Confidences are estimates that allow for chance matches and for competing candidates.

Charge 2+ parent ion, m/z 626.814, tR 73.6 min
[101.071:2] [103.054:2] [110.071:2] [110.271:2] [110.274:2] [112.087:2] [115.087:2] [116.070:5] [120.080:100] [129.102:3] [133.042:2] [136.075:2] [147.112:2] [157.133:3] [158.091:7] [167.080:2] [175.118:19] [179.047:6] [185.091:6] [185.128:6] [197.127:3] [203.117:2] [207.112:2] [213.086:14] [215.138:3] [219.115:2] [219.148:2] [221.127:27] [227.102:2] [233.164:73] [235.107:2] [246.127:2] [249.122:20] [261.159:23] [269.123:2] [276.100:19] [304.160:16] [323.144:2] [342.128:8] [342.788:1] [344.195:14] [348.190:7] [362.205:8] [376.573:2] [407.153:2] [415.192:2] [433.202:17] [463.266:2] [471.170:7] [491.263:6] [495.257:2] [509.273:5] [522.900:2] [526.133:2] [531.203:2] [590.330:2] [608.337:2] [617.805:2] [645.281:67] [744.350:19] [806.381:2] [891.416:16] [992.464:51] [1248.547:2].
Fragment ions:
* 120.080 = imm(F)
* 233.164 = a2
* 645.281 = y5
* 992.464 = y8
* 221.127 = internal TF-CO
* 261.159 = b2
* 249.122 = internal TF
* 175.118 = y1
* 744.350 = y6
* 433.202 = y3
* 304.160 = y2
* 891.416 = y7
* 344.195 = b3-H2O
* 213.086 = internal PD
* 362.205 = b3
* 342.128 = internal PDE
* 471.170 = internal PDEE
* 348.190 = internal TFV
* 158.091 = y1-NH3
* 185.091 = internal PD-CO
* 491.263 = b4-H2O
* 509.273 = b4
* 197.127 = internal VP
* 215.138 = internal IT
* 617.805 = prec-H2O 2+
* 415.192 = y3-H2O
* 531.203 = y4-NH3
* 323.144 = y5 2+
* 590.330 = b5-H2O
* 112.087 = imm(R-NH3)
* 608.337 = b5
Leading candidate: FITFVPDEER (prob. 0.99)
PTMs: none; Formula: C58H85N13O18; Monoisotopic mass: 1251.6136 Da; Share of listed intensity explained: 86%; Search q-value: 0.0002; Protein: Bm13793 (Bm13793, A0A0H5S100); Organism: Brugia malayi

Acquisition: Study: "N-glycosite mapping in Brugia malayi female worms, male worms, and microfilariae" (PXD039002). Sample source (organism): Brugia malayi. Digestion enzyme: trypsin. Tandem mass spectra were obtained on Q Exactive by means of HCD fragmentation.